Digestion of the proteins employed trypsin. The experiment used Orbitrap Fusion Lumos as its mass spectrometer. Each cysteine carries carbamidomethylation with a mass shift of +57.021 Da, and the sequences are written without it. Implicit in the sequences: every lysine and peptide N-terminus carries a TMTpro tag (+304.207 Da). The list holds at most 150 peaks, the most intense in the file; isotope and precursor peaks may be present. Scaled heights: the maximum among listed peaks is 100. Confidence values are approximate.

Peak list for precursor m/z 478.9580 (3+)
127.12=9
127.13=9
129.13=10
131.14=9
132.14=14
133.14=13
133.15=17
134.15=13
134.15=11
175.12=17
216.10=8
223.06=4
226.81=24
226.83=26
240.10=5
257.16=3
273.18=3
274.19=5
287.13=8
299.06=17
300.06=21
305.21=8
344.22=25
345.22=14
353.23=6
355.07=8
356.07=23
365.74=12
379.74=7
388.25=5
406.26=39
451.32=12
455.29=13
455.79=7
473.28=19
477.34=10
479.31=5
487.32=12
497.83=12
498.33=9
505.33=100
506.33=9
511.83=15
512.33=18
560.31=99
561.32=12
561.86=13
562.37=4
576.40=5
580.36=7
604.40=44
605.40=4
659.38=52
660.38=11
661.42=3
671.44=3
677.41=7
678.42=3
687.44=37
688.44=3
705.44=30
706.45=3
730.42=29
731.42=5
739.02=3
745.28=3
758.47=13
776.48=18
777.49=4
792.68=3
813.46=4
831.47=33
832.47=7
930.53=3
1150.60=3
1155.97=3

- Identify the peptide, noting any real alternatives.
  TVVTAVSQAVR (confident, 99%)

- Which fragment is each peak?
  505.33,b2
560.31,y5
659.38,y6
604.40,b3
406.26,b1
687.44,b4-H2O
831.47,y8
705.44,b4
730.42,y7
473.28,y4
776.48,b5
133.15,tag reporter
175.12,y1
132.14,tag reporter
134.15,tag reporter
133.14,tag reporter
758.47,b5-H2O
561.32,y5 13C
487.32,b2-H2O
134.15,tag reporter
660.38,y6 13C
129.13,tag reporter
477.34,a2
506.33,b2 13C
131.14,tag reporter
127.13,tag reporter
127.12,tag reporter
305.21,intact tag
287.13,int. SQA
216.10,int. SQ
832.47,y8 13C
576.40,a3
274.19,y2
731.42,y7 13C
605.40,b3 13C
777.49,b5 13C
813.46,y8-H2O
930.53,y9
257.16,y2-NH3
706.45,b4 13C
688.44,b4-H2O 13C

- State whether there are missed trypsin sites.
  It has none.

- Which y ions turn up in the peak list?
  y1, y2, y4, y5, y6, y7, y8 and y9.